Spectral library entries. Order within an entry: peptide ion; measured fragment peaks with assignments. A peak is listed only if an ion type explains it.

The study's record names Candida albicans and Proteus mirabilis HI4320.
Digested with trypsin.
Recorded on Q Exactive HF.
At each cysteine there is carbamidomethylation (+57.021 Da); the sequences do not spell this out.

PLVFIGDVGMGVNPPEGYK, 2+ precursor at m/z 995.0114
120.081(19.7) = imm. F;
129.103(13.5) = y1-H2O;
130.087(5.1) = y1-NH3;
136.076(6.0) = imm. Y;
147.113(9.5) = y1;
183.149(59.0) = a2;
195.113(4.8) = int PP;
211.144(97.6) = b2;
212.103(5.3) = int NP;
219.149(5.2) = int VF-CO;
247.144(9.2) = int VF;
310.212(56.8) = b3;
367.197(7.5) = y3;
381.178(4.7) = int PPEG;
429.286(21.2) = a4;
457.282(26.8) = b4;
593.292(11.3) = y5;
615.309(23.5) = y12-H2O(2+);
672.332(14.4) = y6-H2O;
690.346(100.0) = y6;
742.422(6.4) = b7;
787.363(7.8) = y7-NH3;
804.389(14.9) = y7;
960.474(7.6) = y9;
1148.542(8.3) = y11;
1419.674(6.9) = y14
How sure: firm, 99%

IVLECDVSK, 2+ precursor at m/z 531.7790
129.103(69.5) = y1-H2O;
130.087(31.4) = y1-NH3;
147.113(41.7) = y1;
185.165(100.0) = a2;
213.160(32.4) = b2;
234.145(22.8) = y2;
333.213(20.8) = y3;
375.134(17.5) = int CDV;
387.096(18.0) = int ECD-H2O;
405.107(18.0) = int ECD;
448.243(11.3) = y4;
518.192(13.5) = int LECD;
608.273(19.0) = y5;
737.309(17.7) = y6;
850.388(36.7) = y7
How sure: firm, 99%

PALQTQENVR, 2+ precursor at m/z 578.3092
141.102(64.4) = a2;
169.097(100.0) = b2;
175.119(32.8) = y1;
282.180(15.4) = b3;
388.231(11.4) = y3;
410.242(7.5) = b4;
645.330(14.8) = y5;
746.378(37.8) = y6;
857.415(14.5) = y7-NH3;
874.433(23.5) = y7;
987.519(26.0) = y8;
1058.551(21.1) = y9
How sure: firm, 99%

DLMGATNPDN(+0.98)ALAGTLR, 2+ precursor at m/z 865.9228
157.133(13.2) = int AL-CO;
175.119(20.5) = y1;
185.128(11.5) = int AL;
189.068(10.1) = int MG;
197.128(19.4) = int TL-H2O;
201.124(39.4) = a2;
211.107(16.0) = b2-H2O;
212.103(11.3) = int NP;
215.139(8.9) = int TL;
216.098(10.5) = int TN;
229.116(37.8) = b2;
230.114(10.1) = int GAT;
260.106(6.8) = int MGA;
360.161(8.0) = b3;
417.180(13.0) = b4;
446.272(15.9) = y4;
517.310(17.0) = y5;
630.392(17.9) = y6;
701.429(100.0) = y7;
798.442(7.5) = y8-H2O;
816.457(52.4) = y8;
931.479(8.4) = y9;
1028.531(57.4) = y10;
1142.584(12.0) = y11;
1243.629(13.8) = y12
How sure: firm, 99%

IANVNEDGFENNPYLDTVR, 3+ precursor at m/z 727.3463
120.081(88.3) = imm. F;
136.075(63.7) = imm. Y;
157.133(24.6) = a2;
158.092(10.8) = y1-NH3;
175.119(34.2) = y1;
183.113(11.5) = int TV-H2O;
185.128(29.3) = b2;
186.087(22.4) = int AN;
186.124(18.3) = int NV-CO;
201.123(46.5) = int TV;
214.118(11.4) = int NV;
226.081(15.1) = int NE-H2O;
229.118(50.6) = int LD;
244.094(9.2) = int NE;
257.158(10.8) = y2-NH3;
274.186(11.8) = y2;
285.155(29.8) = int ANV;
299.171(34.8) = b3;
334.140(11.6) = int GFE;
370.244(22.2) = a4;
375.235(61.0) = y3;
398.238(9.8) = b4;
490.264(32.6) = y4;
603.347(47.7) = y5;
766.410(37.8) = y6;
863.462(100.0) = y7;
1091.550(11.7) = y9
How sure: firm, 99%